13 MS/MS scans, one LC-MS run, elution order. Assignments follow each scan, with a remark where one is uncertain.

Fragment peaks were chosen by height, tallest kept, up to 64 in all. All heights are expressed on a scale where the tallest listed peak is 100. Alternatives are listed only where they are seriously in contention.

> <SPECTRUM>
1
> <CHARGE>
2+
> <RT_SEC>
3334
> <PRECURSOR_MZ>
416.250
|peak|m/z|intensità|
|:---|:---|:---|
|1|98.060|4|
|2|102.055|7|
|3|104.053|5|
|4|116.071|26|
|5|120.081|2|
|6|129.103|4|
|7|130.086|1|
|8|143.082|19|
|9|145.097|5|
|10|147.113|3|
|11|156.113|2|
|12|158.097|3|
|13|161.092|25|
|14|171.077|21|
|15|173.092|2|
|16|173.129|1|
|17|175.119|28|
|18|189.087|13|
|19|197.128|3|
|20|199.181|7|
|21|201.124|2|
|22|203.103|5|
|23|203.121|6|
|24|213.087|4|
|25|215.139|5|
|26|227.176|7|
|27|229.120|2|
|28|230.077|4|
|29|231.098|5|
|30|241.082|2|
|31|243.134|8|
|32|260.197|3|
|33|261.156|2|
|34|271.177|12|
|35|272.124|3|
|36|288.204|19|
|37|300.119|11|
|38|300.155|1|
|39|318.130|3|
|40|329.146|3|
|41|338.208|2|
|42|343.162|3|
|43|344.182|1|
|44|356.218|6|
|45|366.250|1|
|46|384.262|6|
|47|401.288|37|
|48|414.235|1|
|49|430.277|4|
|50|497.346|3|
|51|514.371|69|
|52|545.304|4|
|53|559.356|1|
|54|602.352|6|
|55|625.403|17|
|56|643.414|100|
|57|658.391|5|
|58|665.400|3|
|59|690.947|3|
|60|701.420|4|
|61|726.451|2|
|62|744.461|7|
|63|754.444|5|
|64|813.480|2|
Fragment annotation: none made
Best candidate: unassigned

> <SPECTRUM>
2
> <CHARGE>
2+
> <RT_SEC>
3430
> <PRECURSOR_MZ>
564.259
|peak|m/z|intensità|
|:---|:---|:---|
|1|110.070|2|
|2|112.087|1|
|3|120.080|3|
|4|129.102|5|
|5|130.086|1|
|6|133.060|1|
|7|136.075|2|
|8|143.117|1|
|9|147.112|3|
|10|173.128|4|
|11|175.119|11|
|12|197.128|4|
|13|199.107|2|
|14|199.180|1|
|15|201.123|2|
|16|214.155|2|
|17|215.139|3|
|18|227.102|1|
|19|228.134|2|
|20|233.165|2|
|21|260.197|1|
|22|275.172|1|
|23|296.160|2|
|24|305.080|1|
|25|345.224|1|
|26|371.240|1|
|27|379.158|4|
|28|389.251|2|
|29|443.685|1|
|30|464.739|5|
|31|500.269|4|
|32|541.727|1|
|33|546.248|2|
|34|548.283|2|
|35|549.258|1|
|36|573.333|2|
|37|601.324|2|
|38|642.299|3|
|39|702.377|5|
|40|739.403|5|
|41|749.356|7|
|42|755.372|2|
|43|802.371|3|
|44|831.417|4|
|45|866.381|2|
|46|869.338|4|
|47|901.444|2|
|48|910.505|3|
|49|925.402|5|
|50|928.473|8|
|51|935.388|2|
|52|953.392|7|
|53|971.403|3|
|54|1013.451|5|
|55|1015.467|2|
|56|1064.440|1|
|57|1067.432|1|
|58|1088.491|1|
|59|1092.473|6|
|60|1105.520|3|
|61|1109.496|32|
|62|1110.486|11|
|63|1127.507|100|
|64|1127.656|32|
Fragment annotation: 1127.507 is parent | 175.119 is y1 | 749.356 is y6 | 953.392 is b8 | 925.402 is a8 | 869.338 is y7-NH3 | 379.158 is b3 | 120.080 is immonium F | 214.155 is a2 | 935.388 is b8-H2O | 548.283 is y4 | 112.087 is immonium R-NH3 | 443.685 is y7++
Best candidate: QIDSNPFER with a sodium ion in place of a proton (+21.982 Da) (unlocalised)
Confidence: 40%

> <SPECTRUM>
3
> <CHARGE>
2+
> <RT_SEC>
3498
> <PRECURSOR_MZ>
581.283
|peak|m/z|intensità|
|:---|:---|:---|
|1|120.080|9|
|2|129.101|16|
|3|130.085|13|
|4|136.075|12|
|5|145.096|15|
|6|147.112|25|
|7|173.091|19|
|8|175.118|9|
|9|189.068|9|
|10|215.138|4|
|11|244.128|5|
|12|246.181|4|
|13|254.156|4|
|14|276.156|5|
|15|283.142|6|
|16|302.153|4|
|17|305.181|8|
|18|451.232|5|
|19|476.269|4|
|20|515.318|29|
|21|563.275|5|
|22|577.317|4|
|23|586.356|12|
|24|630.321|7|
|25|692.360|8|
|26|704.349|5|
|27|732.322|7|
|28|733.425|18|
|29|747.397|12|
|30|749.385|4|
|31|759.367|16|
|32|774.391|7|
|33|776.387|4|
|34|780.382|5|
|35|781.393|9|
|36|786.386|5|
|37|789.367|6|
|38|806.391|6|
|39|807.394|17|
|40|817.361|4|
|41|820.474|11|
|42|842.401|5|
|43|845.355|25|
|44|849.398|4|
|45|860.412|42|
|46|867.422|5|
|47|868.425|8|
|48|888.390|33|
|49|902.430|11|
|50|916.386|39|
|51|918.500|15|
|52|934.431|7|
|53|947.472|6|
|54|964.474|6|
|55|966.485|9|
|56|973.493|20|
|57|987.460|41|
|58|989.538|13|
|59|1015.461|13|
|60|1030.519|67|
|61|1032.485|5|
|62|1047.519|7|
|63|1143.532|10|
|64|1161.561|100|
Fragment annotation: 1161.561 is parent | 1030.519 is y9 | 860.412 is y7 | 987.460 is a9 | 916.386 is b8 | 888.390 is a8 | 845.355 is b7 | 147.112 is y1 | 973.493 is y8 | 759.367 is y6 | 129.101 is y1-H2O | 1015.461 is b9 | 130.085 is y1-NH3 | 136.075 is immonium Y | 189.068 is b2 | 842.401 is y7-H2O | 302.153 is b3 | 246.181 is y2
Best candidate: MGLTEYQAVK with a sodium ion in place of a proton (+21.982 Da) (unlocalised)
Confidence: 90%

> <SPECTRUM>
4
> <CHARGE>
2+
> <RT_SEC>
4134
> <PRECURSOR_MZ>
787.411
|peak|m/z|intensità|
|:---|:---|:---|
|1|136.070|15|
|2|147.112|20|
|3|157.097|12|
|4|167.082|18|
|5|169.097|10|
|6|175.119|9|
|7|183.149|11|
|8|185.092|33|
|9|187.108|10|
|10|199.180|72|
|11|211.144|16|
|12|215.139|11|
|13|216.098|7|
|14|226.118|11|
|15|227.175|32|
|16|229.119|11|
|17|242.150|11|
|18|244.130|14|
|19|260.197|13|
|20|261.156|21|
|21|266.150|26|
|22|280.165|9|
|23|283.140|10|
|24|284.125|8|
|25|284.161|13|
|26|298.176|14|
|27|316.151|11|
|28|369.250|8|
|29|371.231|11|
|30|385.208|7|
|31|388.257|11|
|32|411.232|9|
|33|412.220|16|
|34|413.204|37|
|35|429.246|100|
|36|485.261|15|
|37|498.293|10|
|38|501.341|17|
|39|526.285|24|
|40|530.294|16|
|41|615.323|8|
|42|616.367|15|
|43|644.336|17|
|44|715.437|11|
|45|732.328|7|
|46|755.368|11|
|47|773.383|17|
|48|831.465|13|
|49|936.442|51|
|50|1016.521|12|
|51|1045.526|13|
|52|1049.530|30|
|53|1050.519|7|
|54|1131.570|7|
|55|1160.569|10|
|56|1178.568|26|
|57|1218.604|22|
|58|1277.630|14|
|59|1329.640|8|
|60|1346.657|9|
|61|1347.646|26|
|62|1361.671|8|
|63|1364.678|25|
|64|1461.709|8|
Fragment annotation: 199.180 is a2 | 227.175 is b2 | 147.112 is y1 | 501.341 is y4 | 616.367 is y5 | 260.197 is y2 | 1016.521 is y9 | 371.231 is y3-NH3 | 388.257 is y3 | 715.437 is y6 | 1346.657 is y12 | 1329.640 is y12-NH3
Best candidate: IIESNGEDVDLQLK isolated at M+1
Confidence: 60%
Alternatives: IIESN[Deamidated]GEDVDLQLK (35%)
The extra dalton could be deamidation or an isotope peak.

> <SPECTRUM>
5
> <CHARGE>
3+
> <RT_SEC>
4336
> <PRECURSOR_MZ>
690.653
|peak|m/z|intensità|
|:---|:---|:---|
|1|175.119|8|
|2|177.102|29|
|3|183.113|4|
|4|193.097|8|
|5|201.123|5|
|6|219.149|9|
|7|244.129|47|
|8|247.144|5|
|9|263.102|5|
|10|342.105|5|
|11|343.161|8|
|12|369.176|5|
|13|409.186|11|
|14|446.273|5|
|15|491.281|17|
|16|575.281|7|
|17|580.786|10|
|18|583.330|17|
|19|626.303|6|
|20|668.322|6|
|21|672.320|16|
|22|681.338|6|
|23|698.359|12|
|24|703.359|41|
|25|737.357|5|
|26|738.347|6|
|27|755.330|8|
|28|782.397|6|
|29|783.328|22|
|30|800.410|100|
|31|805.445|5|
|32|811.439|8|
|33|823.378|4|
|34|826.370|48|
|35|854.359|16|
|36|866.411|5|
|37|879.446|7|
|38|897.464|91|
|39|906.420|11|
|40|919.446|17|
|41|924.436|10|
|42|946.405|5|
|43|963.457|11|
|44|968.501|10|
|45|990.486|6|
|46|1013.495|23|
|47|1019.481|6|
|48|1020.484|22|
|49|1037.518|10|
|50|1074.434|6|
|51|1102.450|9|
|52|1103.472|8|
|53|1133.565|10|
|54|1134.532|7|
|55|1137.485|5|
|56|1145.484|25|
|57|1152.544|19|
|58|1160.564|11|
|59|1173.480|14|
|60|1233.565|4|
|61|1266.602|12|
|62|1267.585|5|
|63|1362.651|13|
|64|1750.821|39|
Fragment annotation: 800.410 is y8 | 897.464 is y9 | 703.359 is y7 | 1750.821 is y17 | 177.102 is a2 | 1145.484 is a11 | 491.281 is y5 | 672.320 is y13-NH3++ | 1173.480 is b11 | 968.501 is y10 | 1102.450 is b10 | 879.446 is y9-H2O | 782.397 is y8-H2O | 263.102 is internal FD | 369.176 is internal DPGV | 201.123 is internal SL | 183.113 is internal SL-H2O
Best candidate: GFDPGVDTYQAPPPDGSSLK with a sodium ion in place of a proton (+21.982 Da); the site is not settled
Confidence: 40%

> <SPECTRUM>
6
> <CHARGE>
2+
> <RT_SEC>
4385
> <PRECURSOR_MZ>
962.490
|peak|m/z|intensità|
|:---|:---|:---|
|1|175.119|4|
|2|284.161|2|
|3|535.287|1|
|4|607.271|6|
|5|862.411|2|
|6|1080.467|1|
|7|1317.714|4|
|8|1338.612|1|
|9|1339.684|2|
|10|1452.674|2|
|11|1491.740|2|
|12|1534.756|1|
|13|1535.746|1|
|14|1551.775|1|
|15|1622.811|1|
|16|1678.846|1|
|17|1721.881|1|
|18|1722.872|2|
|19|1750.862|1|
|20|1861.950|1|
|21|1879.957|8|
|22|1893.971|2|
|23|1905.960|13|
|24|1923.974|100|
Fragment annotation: 1923.974 is parent | 607.271 is b6 | 1317.714 is y12 | 175.119 is y1 | 284.161 is b3-H2O | 1551.775 is y14 | 1622.811 is y15 | 1534.756 is y14-NH3 | 1338.612 is b13
Best candidate: ISTAPDQTTSSINNIIAR, carrying a sodium ion in place of a proton (+21.982 Da) at an undetermined site
Confidence: 40%

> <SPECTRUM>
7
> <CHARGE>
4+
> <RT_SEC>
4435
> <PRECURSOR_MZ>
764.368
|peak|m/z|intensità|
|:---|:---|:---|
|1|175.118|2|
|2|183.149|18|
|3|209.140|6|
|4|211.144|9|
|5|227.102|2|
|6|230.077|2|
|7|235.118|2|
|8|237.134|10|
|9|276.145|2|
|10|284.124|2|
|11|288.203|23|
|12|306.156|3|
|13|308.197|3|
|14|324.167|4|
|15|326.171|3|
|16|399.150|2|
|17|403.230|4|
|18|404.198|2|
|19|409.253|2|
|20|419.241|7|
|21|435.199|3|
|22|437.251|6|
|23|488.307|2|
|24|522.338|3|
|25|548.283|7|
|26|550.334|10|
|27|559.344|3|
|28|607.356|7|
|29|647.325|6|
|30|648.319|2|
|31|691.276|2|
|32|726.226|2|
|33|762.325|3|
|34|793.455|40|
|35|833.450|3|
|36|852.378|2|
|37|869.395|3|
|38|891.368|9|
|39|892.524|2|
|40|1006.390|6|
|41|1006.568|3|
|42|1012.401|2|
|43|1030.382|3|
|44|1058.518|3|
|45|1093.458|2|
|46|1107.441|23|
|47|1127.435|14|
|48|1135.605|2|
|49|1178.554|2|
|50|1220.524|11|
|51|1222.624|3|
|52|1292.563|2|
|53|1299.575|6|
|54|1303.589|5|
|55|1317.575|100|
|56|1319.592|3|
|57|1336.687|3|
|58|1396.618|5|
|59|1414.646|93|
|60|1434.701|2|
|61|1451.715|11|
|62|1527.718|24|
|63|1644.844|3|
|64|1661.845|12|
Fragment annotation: 793.455 is y7 | 1661.845 is y15 | 1451.715 is y13 | 550.334 is b5 | 237.134 is b2 | 548.283 is internal PHAEI | 419.241 is b4-H2O | 607.356 is b6 | 437.251 is b4 | 209.140 is a2 | 324.167 is b3 | 435.199 is internal PHAE | 326.171 is internal PID | 559.344 is y5 | 1336.687 is y12 | 833.450 is b8 | 522.338 is a5 | 306.156 is b3-H2O | 1006.568 is y9 | 488.307 is y4 | 409.253 is a4 | 399.150 is internal GPED | 892.524 is y8 | 1135.605 is y10 | 1292.563 is b12 | 284.124 is internal GPE
Best candidate: HVSIIGPEDNDDTPIDNSENVPHAEIVK
Confidence: 90%
Monoisotopic mass: 3053.4578 Da
Order not fixed by the main ion series: H1-V2, P7-E8, D9-D12, P14-I15, N17-S18, P22-H23, E25-K28

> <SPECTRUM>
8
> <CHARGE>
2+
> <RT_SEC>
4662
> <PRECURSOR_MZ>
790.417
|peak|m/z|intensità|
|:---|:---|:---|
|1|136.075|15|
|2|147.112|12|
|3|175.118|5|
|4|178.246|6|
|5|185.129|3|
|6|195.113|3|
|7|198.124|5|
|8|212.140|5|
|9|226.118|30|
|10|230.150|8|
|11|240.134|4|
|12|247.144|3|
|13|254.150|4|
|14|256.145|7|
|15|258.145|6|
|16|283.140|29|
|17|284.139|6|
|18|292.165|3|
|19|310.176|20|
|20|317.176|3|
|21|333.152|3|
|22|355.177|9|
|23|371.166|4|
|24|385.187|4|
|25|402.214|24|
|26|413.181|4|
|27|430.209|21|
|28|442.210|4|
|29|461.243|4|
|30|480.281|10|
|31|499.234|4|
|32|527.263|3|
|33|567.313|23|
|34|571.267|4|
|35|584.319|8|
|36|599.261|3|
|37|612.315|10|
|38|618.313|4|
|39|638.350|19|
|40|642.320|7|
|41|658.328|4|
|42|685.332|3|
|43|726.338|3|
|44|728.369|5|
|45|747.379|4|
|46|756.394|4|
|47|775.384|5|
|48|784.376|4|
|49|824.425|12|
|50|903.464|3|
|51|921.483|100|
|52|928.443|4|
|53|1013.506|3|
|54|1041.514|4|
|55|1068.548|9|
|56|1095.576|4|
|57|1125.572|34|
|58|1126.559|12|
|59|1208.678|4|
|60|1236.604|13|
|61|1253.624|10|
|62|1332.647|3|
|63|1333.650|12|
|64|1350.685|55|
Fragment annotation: 921.483 is y8 | 1350.685 is y12 | 1125.572 is y10 | 226.118 is internal PQ | 283.140 is internal PQG | 567.313 is y5 | 430.209 is internal PQGF | 310.176 is y2 | 638.350 is y6 | 136.075 is immonium Y | 1236.604 is y11-NH3 | 147.112 is y1 | 824.425 is y7 | 1333.650 is y12-NH3 | 1253.624 is y11 | 480.281 is y4 | 612.315 is internal PWASGL | 1068.548 is y9 | 355.177 is internal PWA | 230.150 is b2 | 642.320 is b6-NH3 | 256.145 is internal PW-CO | 284.139 is internal PW | 258.145 is internal SGL | 198.124 is internal PQ-CO | 212.140 is b2-H2O | 618.313 is y11-H2O++ | 461.243 is y8++ | 442.210 is internal PWAS | 240.134 is internal SGL-H2O | 903.464 is y8-H2O | 292.165 is y2-H2O | 527.263 is internal PQGFP | 333.152 is internal QGF
Best candidate: TKPQGFPWASGLYK
Confidence: 75%

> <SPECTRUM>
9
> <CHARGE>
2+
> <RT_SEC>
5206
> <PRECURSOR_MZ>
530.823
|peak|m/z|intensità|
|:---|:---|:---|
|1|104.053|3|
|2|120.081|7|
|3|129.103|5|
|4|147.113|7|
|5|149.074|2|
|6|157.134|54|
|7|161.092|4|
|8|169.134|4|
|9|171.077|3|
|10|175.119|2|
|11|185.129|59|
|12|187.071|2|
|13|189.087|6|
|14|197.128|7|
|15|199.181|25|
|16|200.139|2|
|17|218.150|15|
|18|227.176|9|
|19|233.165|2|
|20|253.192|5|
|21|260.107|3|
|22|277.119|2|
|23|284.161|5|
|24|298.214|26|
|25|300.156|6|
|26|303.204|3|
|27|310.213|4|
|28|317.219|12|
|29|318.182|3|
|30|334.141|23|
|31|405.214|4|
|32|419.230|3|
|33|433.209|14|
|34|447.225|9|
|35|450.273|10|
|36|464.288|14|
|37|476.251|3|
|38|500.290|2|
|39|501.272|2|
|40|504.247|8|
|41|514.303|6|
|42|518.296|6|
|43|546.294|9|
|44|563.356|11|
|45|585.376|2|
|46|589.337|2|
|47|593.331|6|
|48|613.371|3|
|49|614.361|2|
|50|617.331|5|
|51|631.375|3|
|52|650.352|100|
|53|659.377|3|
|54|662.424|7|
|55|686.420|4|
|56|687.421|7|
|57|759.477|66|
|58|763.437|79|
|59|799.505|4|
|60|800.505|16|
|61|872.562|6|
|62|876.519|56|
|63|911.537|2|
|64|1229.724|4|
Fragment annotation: none made
Best candidate: not identified

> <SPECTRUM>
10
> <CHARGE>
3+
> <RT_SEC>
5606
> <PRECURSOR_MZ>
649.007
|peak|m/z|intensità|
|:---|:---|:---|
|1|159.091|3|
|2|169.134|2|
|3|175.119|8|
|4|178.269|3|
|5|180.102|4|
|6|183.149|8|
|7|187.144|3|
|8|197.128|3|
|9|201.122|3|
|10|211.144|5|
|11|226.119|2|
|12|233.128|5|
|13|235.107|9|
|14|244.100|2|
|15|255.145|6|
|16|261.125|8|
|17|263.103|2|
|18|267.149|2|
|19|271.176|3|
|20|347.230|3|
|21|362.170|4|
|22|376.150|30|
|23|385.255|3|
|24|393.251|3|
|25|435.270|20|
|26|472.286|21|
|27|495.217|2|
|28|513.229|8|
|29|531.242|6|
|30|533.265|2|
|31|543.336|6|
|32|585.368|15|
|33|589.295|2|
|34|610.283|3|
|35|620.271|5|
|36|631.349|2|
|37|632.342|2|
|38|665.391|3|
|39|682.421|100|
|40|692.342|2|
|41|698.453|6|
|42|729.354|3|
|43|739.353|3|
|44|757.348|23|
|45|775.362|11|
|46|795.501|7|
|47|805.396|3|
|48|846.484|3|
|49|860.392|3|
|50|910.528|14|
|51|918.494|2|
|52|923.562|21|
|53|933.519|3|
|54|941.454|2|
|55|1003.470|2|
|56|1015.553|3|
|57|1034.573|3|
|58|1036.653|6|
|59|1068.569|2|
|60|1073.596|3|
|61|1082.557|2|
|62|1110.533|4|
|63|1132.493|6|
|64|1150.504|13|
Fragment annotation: none made
Best candidate: unassigned

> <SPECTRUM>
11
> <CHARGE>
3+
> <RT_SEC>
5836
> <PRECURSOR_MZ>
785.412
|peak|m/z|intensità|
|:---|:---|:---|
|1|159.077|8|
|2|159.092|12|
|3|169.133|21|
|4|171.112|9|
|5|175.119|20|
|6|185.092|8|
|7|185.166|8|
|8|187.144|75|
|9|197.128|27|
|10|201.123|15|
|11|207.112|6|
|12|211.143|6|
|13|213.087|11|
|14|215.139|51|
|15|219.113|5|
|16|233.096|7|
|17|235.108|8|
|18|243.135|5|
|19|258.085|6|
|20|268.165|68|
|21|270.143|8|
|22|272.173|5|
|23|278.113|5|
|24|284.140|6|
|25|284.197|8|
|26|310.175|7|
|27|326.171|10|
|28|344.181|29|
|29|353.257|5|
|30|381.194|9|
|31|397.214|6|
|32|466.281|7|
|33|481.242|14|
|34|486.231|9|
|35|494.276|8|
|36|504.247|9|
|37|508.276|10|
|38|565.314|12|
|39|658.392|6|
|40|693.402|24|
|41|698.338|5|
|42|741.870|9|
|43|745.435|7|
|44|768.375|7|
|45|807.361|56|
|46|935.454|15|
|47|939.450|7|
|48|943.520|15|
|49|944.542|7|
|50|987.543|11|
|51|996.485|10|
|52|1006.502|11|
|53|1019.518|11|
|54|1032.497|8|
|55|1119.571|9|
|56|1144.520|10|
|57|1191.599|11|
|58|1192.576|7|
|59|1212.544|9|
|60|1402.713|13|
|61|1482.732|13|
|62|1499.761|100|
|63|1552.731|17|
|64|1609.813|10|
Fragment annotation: 1499.761 is y13 | 187.144 is a2 | 268.165 is internal PVA | 807.361 is y7 | 215.139 is b2 | 344.181 is b3 | 197.128 is b2-H2O | 935.454 is y8 | 481.242 is y4 | 1482.732 is y13-NH3 | 1402.713 is y12 | 565.314 is internal PPWIA | 159.092 is immonium W | 1006.502 is y9 | 326.171 is b3-H2O | 171.112 is internal VA | 1119.571 is y10 | 381.194 is internal PPW | 741.870 is y13-NH3++ | 494.276 is internal IPPW | 284.197 is internal VAI | 310.175 is y2 | 284.140 is internal PW | 211.143 is internal IP | 278.113 is internal NY | 243.135 is internal IE
Best candidate: TIEMPVAIPPWIAKPNDGNYK
Confidence: 99%
Monoisotopic mass: 2353.2140 Da
Order not fixed by the main ion series: T1-I2, M4-I8, P10-W11, P15-D17, G18-N19, Y20-K21

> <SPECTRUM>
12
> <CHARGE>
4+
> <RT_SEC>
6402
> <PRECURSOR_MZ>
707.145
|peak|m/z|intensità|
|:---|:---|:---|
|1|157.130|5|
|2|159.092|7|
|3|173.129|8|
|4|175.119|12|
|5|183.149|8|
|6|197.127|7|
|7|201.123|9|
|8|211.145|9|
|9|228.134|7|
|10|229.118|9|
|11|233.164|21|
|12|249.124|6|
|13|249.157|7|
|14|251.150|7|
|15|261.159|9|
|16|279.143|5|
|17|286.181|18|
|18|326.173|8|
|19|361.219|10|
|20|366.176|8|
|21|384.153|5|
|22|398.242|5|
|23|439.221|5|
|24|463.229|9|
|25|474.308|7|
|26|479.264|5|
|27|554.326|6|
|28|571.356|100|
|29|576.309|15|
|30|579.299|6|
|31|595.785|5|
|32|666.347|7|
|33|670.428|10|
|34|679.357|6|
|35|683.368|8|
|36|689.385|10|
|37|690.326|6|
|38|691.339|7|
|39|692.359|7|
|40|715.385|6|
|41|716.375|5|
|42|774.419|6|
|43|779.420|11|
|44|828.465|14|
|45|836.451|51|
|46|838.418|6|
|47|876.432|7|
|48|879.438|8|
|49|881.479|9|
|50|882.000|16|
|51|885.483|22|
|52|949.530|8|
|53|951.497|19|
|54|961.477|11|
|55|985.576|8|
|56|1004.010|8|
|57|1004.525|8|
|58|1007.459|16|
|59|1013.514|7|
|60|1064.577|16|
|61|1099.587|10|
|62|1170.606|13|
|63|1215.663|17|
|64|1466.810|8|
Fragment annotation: 571.356 is y5 | 836.451 is b7 | 233.164 is a2 | 951.497 is b8 | 286.181 is y5++ | 1064.577 is b9 | 576.309 is internal PIHIN[Deamidated] | 175.119 is y1 | 361.219 is y3 | 670.428 is y6 | 881.479 is y17++ | 201.123 is internal ID-CO | 261.159 is b2 | 229.118 is internal ID | 211.145 is internal PI | 463.229 is internal DPIH | 366.176 is internal HIN[Deamidated] | 183.149 is internal PI-CO | 1466.810 is y14 | 326.173 is internal IDP | 1013.514 is b19-NH3++ | 474.308 is y4 | 197.127 is internal PV | 251.150 is internal IH | 554.326 is y5-NH3 | 774.419 is y15-H2O++ | 479.264 is internal IHIN[Deamidated]
Best candidate: FIDPIHIN[Deamidated]IPVVGGHTETTIVPLVSR
Confidence: 90%
Monoisotopic mass: 2824.5487 Da
Order not fixed by the main ion series: F1-I2, D3-I7, P10-V12, G13-I20, V24-S25

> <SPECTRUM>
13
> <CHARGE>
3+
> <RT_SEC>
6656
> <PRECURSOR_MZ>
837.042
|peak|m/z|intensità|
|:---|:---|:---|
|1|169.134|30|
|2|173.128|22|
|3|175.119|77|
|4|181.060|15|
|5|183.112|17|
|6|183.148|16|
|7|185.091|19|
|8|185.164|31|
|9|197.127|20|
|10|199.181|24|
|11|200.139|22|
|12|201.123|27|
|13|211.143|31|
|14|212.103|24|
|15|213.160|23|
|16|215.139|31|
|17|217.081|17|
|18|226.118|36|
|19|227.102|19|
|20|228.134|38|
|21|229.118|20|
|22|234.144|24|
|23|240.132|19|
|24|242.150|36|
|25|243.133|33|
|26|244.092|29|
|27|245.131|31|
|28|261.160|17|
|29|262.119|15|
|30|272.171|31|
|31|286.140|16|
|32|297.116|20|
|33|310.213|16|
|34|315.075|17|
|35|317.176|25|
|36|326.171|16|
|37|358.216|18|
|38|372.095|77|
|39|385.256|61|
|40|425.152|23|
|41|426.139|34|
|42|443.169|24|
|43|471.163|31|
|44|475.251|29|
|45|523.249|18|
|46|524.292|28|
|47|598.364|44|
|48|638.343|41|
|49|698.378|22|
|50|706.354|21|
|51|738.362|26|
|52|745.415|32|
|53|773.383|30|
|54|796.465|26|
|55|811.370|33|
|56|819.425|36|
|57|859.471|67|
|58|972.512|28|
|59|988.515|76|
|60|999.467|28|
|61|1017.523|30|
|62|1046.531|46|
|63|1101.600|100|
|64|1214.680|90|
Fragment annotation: 1101.600 is y9 | 1214.680 is y10 | 175.119 is y1 | 372.095 is b4 | 988.515 is y8 | 859.471 is y7 | 385.256 is y3 | 598.364 is y5 | 471.163 is b5 | 443.169 is a5 | 315.075 is b3 | 310.213 is internal VPI
Best candidate: C[Carbamidomethyl]GN[Ammonia-loss]GVC[Carbamidomethyl]SC[Carbamidomethyl]C[Carbamidomethyl]TGVILENFNVPIR
Confidence: 40%

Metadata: Recorded for this sample: organism: Cuerna striata; material: spermatostyles (pooled from several males); extract: SDS-PAGE gel slice, in-gel tryptic digest; fraction: gel slice 2. Digested with trypsin. The instrument in this experiment was Orbitrap Fusion Lumos.